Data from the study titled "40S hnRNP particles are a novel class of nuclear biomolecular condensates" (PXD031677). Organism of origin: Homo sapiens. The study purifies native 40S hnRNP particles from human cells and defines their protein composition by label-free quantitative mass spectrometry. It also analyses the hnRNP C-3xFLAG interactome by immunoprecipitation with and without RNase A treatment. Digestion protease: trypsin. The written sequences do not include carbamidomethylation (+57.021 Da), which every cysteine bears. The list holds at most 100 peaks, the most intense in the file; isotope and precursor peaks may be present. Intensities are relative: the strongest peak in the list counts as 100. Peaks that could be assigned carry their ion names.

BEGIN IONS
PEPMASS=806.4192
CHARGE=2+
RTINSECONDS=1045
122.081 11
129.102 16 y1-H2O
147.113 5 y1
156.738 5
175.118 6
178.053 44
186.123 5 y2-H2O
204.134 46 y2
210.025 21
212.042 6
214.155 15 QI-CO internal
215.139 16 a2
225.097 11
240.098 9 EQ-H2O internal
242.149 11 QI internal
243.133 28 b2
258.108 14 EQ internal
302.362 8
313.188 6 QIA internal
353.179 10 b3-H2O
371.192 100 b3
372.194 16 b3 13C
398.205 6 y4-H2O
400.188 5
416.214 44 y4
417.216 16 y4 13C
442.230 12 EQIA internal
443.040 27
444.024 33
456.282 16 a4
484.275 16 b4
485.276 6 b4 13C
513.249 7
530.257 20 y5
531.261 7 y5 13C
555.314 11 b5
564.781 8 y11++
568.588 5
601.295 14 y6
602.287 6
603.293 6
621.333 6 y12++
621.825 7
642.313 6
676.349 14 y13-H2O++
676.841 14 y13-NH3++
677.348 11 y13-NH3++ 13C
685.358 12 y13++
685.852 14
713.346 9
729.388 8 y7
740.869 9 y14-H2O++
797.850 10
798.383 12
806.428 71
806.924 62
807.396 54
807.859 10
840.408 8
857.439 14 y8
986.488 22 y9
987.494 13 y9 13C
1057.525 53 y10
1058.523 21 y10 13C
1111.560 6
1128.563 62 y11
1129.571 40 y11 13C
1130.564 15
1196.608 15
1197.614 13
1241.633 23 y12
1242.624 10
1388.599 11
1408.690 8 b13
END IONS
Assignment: LEQIAAEQKANPDGK (99%)
Modified residues: none
Chemical formula: C68H114N20O25
Monoisotopic mass: 1610.8264 Da
Matched intensity: 60%
Cleavages seen: 12 of 14
Protein match: RNA-binding protein Raly (RALY, Q9UKM9)
Protein positions: 208-222
Observed mass: 1610.824 Da
Stretches of unproven order: L1-E2, P12-D13